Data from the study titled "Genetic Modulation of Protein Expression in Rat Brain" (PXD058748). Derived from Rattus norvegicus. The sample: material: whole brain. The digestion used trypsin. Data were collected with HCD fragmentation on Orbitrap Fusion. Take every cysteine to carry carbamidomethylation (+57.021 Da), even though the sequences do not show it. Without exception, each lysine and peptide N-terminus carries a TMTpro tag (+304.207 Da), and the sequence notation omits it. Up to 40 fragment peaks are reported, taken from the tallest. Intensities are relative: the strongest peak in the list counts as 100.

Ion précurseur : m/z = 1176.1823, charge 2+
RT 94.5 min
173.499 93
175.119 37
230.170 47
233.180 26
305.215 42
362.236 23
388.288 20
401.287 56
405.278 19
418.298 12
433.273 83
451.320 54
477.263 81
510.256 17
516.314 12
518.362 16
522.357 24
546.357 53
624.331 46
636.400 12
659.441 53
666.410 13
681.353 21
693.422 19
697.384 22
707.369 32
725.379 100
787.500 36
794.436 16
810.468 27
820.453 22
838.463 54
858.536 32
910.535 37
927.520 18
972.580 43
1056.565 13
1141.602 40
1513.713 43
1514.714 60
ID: QLLQANPILESFGNAK
Assignment confidence: confident, 99%
Not ruled out: none
PTMs: only the fixed ones
Elemental formula: C94[13C]14H177N23[15N]4O30
Mass error: -0.2 ppm
Explained intensity: 35%
Backbone bonds with an ion: 12 of 15
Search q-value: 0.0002
Protein match: Myosin-10 (Myh10, Q9JLT0)
Location: 217-232
Organism: Rattus norvegicus
Stretches of unproven order: P7-L9, S11-F12
Ion assignments: whole tag = 305.215 | a1+ = 405.278 | b1+ = 433.273 | y1+ = 451.320 | a2+ = 518.362 | y2+ = 522.357 | b2+ = 546.357 | y3+ = 636.400 | b3+ = 659.441 | y4+ = 693.422 | b4+ = 787.500 | b5+ = 858.536 | y6+ = 927.520 | b6+ = 972.580 | y7+ = 1056.565
Probable second peptide in the scan: GDFTIPCDCAPPLSDLLR, charge 2, m/z 1176.09; its peaks: y1+ = 175.119 | y3+ = 401.287 | b2+ = 477.263 | y4+ = 516.314 | b3+ = 624.331 | b4+ = 725.379 | b5+ = 838.463 | y8+ = 910.535 | y10+ = 1141.602 | y13+ = 1513.713